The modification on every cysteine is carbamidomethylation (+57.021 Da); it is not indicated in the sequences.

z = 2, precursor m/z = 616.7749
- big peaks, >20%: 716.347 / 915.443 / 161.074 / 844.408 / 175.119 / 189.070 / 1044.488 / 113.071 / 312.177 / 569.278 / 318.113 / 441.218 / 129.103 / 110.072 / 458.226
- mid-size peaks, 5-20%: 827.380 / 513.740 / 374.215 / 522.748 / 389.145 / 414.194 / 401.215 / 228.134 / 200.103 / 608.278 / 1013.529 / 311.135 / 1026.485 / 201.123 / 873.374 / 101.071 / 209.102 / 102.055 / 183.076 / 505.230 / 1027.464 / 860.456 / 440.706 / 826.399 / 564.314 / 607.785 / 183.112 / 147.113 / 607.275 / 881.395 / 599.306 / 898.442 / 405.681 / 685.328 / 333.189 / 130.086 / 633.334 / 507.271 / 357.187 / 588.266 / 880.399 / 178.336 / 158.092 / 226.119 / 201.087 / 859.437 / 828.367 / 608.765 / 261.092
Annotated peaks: 175.119 (y1), 312.177 (y2), 441.218 (y3), 569.278 (y4), 716.347 (y5), 844.408 (y6), 915.443 (y7), 458.226 (y7^2), 1044.488 (y8), 522.748 (y8^2), 588.266 (y9^2), 189.070 (b2), 318.113 (b3), 389.145 (b4), 158.092 (y1-NH3), 826.399 (y6-H2O), 827.380 (y6-NH3), 414.194 (y6-NH3^2), 1026.485 (y8-H2O), 1027.464 (y8-NH3), 513.740 (y8-H2O^2), 161.074 (a2), 183.076 (int. EA-H2O), 200.103 (int. AQ), 201.087 (int. EA), 261.092 (int. ME), 101.071 (Imm-Q), 102.055 (Imm-E), 110.072 (Imm-H)
Top candidate: GMEAQFQEHR
Est. probability: 0.99
Modified residues: none | Error: -4.2 ppm | Matched intensity: 70% | Backbone bonds with an ion: 9 of 9 | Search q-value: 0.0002 | Protein match: Elongation factor G 1 (fusA1, Q9KUZ7) | Position in protein: 74-83 | Residues whose order the peaks leave open: none

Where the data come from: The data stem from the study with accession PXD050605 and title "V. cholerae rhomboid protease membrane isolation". The sample material stems from Vibrio cholerae O1 biovar El Tor str. N16961. Experimental condition: strain: N16961; material: membrane fraction; fraction: gel band 10. Proteolysis: trypsin. The mass spectrometer used for acquisition was Orbitrap Fusion Lumos.